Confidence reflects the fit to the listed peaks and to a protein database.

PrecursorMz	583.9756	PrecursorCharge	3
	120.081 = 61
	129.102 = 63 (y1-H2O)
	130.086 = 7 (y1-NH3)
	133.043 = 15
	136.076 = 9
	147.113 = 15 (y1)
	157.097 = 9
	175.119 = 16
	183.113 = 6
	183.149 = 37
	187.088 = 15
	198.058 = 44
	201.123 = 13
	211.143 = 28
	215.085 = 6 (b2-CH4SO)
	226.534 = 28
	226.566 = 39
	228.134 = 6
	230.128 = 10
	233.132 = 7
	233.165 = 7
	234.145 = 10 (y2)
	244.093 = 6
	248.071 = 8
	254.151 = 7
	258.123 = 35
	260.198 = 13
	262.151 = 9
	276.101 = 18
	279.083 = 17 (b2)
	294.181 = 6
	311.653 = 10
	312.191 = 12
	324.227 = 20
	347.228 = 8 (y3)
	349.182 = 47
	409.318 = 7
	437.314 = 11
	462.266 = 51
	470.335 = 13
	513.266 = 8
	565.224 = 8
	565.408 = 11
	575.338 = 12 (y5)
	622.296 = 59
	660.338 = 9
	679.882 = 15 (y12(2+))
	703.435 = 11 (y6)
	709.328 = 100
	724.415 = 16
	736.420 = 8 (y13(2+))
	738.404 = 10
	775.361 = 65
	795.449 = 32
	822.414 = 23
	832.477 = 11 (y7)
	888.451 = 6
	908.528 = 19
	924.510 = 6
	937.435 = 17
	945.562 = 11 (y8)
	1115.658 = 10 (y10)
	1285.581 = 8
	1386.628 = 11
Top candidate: MM[Oxidation]INEGLLEKLDLSK
Certainty: 0.60
Close rivals: M[Oxidation]MINEGLLEKLDLSK (0.30)
Positional isomers that this scan does not fully resolve.
Observed mass: 1748.905 Da

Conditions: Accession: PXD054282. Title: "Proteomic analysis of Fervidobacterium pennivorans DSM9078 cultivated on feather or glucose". Origin (species): Fervidobacterium pennivorans DSM 9078. Sample details: strain: DSM 9078; genome: CP003260. The digestion used trypsin. Acquisition was done on Orbitrap Exploris 480.